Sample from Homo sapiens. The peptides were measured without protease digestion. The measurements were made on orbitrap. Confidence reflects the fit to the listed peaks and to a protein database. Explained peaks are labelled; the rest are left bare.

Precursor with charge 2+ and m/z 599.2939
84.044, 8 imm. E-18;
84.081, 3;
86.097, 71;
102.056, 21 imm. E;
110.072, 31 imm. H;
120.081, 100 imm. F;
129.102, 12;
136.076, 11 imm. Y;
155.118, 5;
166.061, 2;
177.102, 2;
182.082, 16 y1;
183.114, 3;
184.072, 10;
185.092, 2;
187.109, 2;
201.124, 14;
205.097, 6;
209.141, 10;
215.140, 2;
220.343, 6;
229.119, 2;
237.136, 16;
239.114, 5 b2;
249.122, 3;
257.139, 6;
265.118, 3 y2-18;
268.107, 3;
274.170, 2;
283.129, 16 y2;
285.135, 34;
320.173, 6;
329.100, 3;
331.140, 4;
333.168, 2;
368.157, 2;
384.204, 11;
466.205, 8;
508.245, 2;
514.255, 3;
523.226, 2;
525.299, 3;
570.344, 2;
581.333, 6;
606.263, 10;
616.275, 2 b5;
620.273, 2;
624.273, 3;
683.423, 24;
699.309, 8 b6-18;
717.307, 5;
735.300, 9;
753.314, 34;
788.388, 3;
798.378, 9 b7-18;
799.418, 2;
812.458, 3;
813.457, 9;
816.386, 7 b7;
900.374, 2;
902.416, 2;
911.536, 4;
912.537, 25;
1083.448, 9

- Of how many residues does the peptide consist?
  It has 10 residues.

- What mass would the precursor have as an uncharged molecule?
  1196.573 Da, found by subtracting 1.00728 from the m/z and multiplying the difference by 2.

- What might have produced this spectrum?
  HTFETTVVTY
Match confidence: almost certain, 99%
Runners-up: nothing close